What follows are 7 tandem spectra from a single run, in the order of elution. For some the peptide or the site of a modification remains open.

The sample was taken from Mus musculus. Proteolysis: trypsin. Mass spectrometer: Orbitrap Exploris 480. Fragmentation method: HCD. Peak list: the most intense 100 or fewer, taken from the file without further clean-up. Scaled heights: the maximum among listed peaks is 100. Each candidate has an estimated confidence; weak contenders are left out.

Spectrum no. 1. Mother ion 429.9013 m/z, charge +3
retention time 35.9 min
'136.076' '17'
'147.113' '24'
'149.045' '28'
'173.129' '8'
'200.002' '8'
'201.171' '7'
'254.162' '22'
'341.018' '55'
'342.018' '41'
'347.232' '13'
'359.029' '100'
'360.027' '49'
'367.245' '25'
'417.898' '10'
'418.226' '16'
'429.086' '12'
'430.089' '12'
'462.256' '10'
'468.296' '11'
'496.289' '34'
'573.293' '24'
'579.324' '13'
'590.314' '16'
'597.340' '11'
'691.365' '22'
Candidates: {"RPLETTQDSLK": "99%"}
Formula: C54H94N16O20; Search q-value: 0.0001; Species: Mus musculus
Identified fragments: 147.113 y1; 254.162 b2; 347.232 y3; 367.245 b3; 462.256 y4; 468.296 a4; 496.289 b4; 573.293 y5-NH3; 579.324 b5-H2O; 590.314 y5; 597.340 b5; 691.365 y6

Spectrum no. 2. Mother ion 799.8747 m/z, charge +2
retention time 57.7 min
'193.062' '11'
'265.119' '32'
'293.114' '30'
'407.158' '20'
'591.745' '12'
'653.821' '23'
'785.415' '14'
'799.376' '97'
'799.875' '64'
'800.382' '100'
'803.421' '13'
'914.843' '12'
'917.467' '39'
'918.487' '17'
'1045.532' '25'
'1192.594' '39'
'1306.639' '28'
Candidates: {"YENFQNLEREEK": "90%"}
Formula: C69H103N19O25; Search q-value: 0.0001; Species: Mus musculus
Identified fragments: 265.119 a2; 293.114 b2; 407.158 b3; 653.821 y10²⁺; 785.415 y6-H2O; 799.875 precursor²⁺; 800.382 precursor²⁺ isotope; 803.421 y6; 917.467 y7; 1045.532 y8; 1192.594 y9; 1306.639 y10

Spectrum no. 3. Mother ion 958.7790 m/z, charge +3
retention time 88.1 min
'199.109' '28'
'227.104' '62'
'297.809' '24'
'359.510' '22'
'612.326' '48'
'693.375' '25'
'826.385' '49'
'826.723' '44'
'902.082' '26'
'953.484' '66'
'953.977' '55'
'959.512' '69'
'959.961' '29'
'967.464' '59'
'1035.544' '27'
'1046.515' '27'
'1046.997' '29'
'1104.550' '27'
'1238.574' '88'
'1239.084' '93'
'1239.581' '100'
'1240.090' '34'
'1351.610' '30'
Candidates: {"ATPEPGDDGEPGRSGLELEPEEPPGWR": "60%"}
Identified fragments: 199.109 TP internal; 227.104 PE internal; 612.326 y5; 953.484 y17²⁺; 953.977 y17²⁺ isotope; 967.464 y8; 1046.515 y19²⁺; 1238.574 y23²⁺; 1239.084 y23²⁺ isotope; 1239.581 y23²⁺ 2nd isotope; 1240.090 y23²⁺ 3rd isotope; 1351.610 y25²⁺

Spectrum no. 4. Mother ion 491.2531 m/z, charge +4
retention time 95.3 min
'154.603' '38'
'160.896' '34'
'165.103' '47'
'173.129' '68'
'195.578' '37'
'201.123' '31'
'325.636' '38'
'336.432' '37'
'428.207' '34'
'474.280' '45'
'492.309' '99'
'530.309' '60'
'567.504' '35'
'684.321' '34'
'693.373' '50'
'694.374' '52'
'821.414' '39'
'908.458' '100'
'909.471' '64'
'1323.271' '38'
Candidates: {"NM(ox)LHATVATVSQYFHVK": "90%"}
Formula: C88H136N24O25S; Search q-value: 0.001; Species: Mus musculus
Identified fragments: 530.309 y4; 684.321 b6; 693.373 y5; 821.414 y6; 908.458 y7

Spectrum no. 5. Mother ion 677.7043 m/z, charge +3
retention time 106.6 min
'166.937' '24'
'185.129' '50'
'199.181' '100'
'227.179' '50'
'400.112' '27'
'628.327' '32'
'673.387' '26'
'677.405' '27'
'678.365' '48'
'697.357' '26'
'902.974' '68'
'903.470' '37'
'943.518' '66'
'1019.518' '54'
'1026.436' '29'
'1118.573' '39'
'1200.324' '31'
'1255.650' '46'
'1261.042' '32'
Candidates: {"LLADLLHHVSQNITAETR": "60%"}
Identified fragments: 185.129 LA internal; 199.181 a2; 227.179 b2; 628.327 y11²⁺; 902.974 y16²⁺; 903.470 y16²⁺ isotope; 1019.518 y9; 1255.650 y11

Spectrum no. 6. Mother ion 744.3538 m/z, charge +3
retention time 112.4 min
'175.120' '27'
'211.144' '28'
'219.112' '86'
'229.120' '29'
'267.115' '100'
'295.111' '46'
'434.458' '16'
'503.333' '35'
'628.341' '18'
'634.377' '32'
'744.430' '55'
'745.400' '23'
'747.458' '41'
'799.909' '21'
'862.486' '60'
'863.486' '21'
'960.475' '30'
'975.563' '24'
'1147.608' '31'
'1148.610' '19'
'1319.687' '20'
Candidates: {"YMEFDLNGNGDIDIMSLKR": "90%"}
Formula: C96H151N25O32S2; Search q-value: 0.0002
Identified fragments: 175.120 y1; 229.120 DL internal; 267.115 a2; 295.111 b2; 503.333 y4; 634.377 y5; 747.458 y6; 862.486 y7; 863.486 y7 isotope; 960.475 y17-NH3²⁺; 975.563 y8; 1147.608 y10; 1148.610 y10 isotope

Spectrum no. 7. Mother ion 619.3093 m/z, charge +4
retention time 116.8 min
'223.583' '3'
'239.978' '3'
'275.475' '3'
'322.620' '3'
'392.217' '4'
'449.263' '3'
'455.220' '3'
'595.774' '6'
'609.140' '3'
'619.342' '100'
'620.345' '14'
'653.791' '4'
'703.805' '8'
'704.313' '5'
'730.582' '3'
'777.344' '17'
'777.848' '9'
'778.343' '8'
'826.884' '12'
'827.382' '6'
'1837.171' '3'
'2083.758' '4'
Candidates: {"GPLLVQDVVFTDEMAHFDRER": "60%"}
Identified fragments: 595.774 y9²⁺; 703.805 y11²⁺; 704.313 y11²⁺ isotope; 777.344 y12²⁺; 777.848 y12²⁺ isotope; 778.343 y12²⁺ 2nd isotope; 826.884 y13²⁺; 827.382 y13²⁺ isotope